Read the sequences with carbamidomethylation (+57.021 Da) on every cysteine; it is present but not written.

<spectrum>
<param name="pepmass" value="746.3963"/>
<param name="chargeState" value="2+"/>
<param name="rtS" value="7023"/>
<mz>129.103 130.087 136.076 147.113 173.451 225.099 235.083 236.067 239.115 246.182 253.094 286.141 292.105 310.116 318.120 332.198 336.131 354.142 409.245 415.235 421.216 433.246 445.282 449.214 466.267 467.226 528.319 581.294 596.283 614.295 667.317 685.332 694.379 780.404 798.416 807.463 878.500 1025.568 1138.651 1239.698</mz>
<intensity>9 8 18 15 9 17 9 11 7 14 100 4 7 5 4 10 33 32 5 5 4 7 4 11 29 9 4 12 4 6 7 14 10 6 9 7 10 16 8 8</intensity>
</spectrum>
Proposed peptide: DHTLFALIDGYVK - 0.99
Modified residues: none
Chemical formula: C70H106N16O20
Monoisotopic mass: 1490.7769 Da
Matched intensity: 90%
Cleavages seen: 11 of 12
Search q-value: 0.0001
Source protein: Large ribosomal subunit protein bL27 (rpmA, Q8REI3)
Taxon: Fusobacterium nucleatum
Fragment assignments:
129.103  y1-H2O+
130.087  y1-NH3+
136.076  imm Y
147.113  y1+
225.099  a2+
235.083  b2-H2O+
239.115  internal HT
246.182  y2+
253.094  b2+
286.141  internal IDG
332.198  internal LFA
336.131  b3-H2O+
354.142  b3+
409.245  y3+
433.246  internal TLFA
445.282  internal LFAL
449.214  b4-H2O+
466.267  y4+
467.226  b4+
581.294  y5+
596.283  b5-H2O+
614.295  b5+
667.317  b6-H2O+
685.332  b6+
694.379  y6+
780.404  b7-H2O+
798.416  b7+
807.463  y7+
878.500  y8+
1025.568  y9+
1138.651  y10+
1239.698  y11+

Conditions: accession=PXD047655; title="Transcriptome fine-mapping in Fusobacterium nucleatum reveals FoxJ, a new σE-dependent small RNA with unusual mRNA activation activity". Sample from Fusobacterium nucleatum subsp. nucleatum ATCC 23726. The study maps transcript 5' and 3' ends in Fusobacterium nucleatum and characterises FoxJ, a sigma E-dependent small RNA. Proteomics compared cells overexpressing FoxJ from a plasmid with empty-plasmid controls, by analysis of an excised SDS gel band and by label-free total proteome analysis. Conditions of this sample: strain: ATCC 23726; material: cells; genome: NZ_CP028109.1. Proteolysis was carried out with trypsin. Setup: Orbitrap Fusion, HCD.